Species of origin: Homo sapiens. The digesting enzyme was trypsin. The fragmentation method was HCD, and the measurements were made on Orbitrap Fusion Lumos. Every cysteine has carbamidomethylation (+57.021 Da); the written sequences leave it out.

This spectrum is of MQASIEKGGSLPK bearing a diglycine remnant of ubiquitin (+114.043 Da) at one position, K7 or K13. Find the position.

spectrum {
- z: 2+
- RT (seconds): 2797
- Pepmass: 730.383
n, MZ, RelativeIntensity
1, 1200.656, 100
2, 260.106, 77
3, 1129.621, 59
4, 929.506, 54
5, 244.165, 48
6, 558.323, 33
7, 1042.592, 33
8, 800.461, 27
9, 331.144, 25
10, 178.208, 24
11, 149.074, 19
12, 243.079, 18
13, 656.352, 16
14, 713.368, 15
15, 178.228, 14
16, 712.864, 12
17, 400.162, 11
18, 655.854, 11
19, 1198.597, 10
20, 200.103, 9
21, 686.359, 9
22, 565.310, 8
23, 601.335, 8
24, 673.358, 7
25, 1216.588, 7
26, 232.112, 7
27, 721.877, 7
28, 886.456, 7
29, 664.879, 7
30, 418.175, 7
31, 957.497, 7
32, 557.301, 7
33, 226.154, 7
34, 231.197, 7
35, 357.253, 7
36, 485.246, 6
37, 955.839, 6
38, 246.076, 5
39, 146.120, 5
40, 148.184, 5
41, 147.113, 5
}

site: K7 | peptide: MQASIEK[GG]GGSLPK. Agreement with y2+ at 244.165, y3+ at 357.253 and b11+ at 1216.588 is found for K7 but not for K13.

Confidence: 99%
Fragment ions:
y1+	147.113
y2+	244.165
y3+	357.253
y6+	558.323
y7+	800.461
y8+	929.506
y9+	1042.592
y10+	1129.621
y10++	565.310
y11+	1200.656
b2+	260.106
b3+	331.144
b4+	418.175
b11+	1216.588
y2-H2O+	226.154
y12-H2O++	655.854
y12-NH3++	656.352
b2-NH3+	243.079
b4-H2O+	400.162
b11-H2O+	1198.597
a2+	232.112
int QA	200.103